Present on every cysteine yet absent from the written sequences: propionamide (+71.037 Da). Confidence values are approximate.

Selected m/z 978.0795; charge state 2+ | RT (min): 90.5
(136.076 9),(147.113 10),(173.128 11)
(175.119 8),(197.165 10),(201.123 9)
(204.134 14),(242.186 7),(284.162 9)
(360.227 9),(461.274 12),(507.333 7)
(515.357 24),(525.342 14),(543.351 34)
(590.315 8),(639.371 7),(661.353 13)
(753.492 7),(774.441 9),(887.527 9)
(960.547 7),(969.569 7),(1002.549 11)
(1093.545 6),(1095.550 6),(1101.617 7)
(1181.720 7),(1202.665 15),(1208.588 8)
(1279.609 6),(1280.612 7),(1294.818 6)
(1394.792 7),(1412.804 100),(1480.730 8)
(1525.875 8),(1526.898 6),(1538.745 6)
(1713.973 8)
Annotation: {"y1 +K": 147.11, "y2 +G": 204.13, "y4 +GV": 360.23, "y5 +T": 461.27, "y6 +E": 590.32, "y7 +A": 661.35, "y8 +L": 774.44, "y9 +I": 887.53, "y10 +D": 1002.55, "y11 +V": 1101.62, "y12 +T": 1202.67, "y14 +PI": 1412.80, "y15 +L": 1525.88, "y17 +ST": 1713.97, "b2 +KL": 242.19, "b5 +STL": 543.35, "b7 +PI": 753.49, "b11": 1181.72, "b12 +L": 1294.82, "y14-H2O": 1394.79, "b5-H2O": 525.34, "a5": 515.36, "precursor-NH3 2+": 969.57, "LS-CO internal": 173.13, "LS internal": 201.12, "PITVDI internal": 639.37}
Sequences that fit:
- KLSTLPITVDILAETGVGK | 99%
Mods: none | Elemental formula: C88H155N21O28 | Calculated monoisotopic mass: 1954.1350 Da | Precursor mass error: +4.8 ppm | Intensity explained: 78% | Backbone bonds with an ion: 14 of 18 | From protein: Elongin-A (ELOA, Q14241) | Residues whose order the peaks leave open: K1-L2, S3-T4, P6-I7, G16-V17

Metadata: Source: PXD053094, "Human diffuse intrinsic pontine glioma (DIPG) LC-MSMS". The sample originates from Homo sapiens. Recorded for this sample: material: anti-Flag immunoprecipitate from whole-cell lysate; extract: Flag affinity pull-down, SDS-PAGE gel bands. The protease used was trypsin. Spectra from Q Exactive HF, fragmentation method HCD.